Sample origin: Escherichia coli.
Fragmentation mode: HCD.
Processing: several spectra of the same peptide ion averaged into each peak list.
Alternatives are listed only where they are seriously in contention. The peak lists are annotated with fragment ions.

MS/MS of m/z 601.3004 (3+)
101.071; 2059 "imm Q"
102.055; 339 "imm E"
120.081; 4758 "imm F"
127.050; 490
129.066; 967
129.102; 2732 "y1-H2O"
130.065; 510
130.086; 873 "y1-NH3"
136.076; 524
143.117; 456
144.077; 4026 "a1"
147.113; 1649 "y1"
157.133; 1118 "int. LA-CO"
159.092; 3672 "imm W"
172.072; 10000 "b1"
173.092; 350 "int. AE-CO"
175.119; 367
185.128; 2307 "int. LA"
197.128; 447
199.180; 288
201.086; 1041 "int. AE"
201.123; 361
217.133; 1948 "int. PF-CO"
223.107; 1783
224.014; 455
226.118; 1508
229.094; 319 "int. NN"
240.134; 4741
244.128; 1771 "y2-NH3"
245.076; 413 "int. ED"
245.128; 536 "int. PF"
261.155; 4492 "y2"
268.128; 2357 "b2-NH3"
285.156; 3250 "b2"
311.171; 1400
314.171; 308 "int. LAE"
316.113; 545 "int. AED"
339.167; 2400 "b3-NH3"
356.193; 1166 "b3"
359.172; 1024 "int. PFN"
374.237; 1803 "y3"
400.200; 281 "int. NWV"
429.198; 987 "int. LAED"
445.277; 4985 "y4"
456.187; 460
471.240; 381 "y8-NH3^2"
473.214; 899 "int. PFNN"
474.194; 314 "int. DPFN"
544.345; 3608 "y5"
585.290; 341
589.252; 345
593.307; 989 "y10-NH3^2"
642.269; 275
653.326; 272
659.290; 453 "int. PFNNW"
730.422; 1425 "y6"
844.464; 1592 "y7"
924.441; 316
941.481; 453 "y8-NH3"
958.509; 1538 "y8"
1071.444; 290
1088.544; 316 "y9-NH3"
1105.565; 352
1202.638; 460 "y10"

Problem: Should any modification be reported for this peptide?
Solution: Yes, the peptide carries carbamylation on the N-terminus.

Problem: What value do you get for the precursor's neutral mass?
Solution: 1800.879 Da, from (m/z − 1.00728) × 3.

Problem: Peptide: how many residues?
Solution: Number of residues: 15.

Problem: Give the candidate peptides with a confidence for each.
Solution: [Carbamyl]-QLAEDPFNNWVALNK
Confidence: near certain, 99%
Close rivals: none

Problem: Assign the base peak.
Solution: m/z 172.072: b1, the first residue (Q), charge 1+.

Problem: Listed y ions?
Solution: y1, y2, y3, y4, y5, y6, y7, y8 and y10.

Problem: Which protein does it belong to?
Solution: Small ribosomal subunit protein bS1 (rpsA, P0AG67), residues 435 to 449.